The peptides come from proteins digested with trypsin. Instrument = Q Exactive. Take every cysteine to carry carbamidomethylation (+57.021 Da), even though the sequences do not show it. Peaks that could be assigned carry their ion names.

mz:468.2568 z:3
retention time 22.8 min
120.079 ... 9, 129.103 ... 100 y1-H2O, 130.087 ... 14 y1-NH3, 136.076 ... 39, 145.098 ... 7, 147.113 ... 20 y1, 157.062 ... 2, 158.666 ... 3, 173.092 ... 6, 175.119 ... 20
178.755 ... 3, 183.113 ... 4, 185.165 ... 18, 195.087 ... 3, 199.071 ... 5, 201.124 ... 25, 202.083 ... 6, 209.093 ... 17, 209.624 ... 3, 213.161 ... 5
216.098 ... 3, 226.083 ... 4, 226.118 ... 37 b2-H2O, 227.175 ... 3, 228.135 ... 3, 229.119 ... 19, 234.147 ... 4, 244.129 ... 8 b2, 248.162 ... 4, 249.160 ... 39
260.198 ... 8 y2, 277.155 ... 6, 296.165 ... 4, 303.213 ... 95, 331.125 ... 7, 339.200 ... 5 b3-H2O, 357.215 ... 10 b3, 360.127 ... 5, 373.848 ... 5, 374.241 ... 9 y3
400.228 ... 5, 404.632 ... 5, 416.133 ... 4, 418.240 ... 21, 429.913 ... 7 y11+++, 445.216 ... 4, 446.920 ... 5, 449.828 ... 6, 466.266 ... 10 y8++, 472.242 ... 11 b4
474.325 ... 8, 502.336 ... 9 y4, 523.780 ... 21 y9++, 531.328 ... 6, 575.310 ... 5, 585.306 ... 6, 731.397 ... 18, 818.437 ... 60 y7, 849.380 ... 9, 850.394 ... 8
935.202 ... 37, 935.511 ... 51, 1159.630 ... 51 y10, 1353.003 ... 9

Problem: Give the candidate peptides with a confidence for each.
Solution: DKIDISNDKNLK
Chance of being right: 99%
Competing matches: nothing close